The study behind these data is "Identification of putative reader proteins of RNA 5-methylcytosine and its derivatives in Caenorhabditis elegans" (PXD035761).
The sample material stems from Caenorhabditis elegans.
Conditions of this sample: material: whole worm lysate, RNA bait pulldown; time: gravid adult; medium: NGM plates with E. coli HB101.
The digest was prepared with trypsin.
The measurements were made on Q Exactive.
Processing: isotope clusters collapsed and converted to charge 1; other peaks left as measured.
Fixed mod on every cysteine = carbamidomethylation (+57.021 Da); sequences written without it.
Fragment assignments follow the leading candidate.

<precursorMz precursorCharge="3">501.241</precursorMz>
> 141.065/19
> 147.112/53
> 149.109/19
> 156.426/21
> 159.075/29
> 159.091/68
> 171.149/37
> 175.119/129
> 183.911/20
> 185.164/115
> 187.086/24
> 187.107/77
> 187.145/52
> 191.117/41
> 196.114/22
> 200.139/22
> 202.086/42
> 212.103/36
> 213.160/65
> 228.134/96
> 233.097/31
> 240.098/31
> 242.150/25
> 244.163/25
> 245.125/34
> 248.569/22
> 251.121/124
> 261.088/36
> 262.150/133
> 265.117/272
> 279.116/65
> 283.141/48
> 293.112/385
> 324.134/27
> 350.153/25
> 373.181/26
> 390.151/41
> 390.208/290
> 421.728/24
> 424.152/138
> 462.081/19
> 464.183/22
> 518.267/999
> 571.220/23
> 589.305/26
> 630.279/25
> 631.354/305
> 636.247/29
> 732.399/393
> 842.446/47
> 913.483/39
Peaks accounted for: y1 = 175.12, internal LQ = 242.15, y2-17 = 245.13, y4-17^2 = 251.12, internal EM = 261.09, y2 = 262.15, a2 = 265.12, internal MF = 279.12, b2 = 293.11, internal MFA = 350.15, y3-17 = 373.18, y3 = 390.21, y7-18^2 = 421.73, b3 = 424.15, y4 = 518.27, b4 = 571.22, y5 = 631.35, y6 = 732.40, y7-18 = 842.45, y8-18 = 913.48
Call: YEMFAQTLQQSR (0.99)
Mods: none | Calculated mass: 1500.7031 Da | Bond coverage: 9 of 11 | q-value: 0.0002 | Precursor neutral mass: 1500.701 Da | Stretches of unproven order: Y1-E2, A5-Q6